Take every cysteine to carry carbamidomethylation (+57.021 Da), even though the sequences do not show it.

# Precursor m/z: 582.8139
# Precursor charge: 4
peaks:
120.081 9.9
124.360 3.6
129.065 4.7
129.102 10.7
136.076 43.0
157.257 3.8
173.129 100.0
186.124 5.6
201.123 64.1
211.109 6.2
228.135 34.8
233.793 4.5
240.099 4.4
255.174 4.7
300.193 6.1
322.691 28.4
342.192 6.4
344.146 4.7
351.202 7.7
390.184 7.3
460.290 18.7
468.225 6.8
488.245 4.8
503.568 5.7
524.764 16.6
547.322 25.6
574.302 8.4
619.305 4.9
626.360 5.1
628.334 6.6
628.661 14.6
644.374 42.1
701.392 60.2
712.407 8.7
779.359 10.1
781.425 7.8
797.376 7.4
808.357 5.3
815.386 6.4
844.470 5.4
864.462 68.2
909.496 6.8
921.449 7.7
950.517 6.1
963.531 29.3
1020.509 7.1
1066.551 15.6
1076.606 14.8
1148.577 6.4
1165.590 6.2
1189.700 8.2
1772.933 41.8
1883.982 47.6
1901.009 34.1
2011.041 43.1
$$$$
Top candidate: SLVQQSDFPHLLVYGPSGAGKK (99%)
PTMs: none | Formula: C106H166N28O31 | Precursor error: -0.4 ppm | Share of listed intensity explained: 79% | Bonds covered: 13 of 21 | Neutral mass: 2327.226 Da | Order not shown by the fragments: S1-L2, S6-F8, P9-H10, G18-K22
Peak annotations: {"120.08": "imm(F)", "129.07": "int GA", "129.10": "y1-H2O", "136.08": "imm(Y)", "173.13": "a2", "186.12": "int GK", "201.12": "b2", "228.14": "int VQ", "300.19": "b3", "322.69": "y7^2", "342.19": "y8-H2O^2", "351.20": "y8^2", "460.29": "y5", "547.32": "y6", "626.36": "y7-H2O", "644.37": "y7", "701.39": "y8", "712.41": "y14^2", "864.46": "y9", "963.53": "y10", "1076.61": "y11", "1189.70": "y12", "1772.93": "y17", "1883.98": "y18-NH3", "1901.01": "y18", "2011.04": "y19-H2O"}

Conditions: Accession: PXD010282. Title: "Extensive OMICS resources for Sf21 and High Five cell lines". Species in the dataset: Spodoptera frugiperda and Trichoplusia ni. Recorded for this sample: strain: High Five; material: cells; extract: tryptic peptides, high pH reversed-phase prefractionated; method: MaxQuant Andromeda peak list, HCD FTMS. The protein sample was treated with trypsin for digestion. Note that fragments of known charge are reported as if singly charged.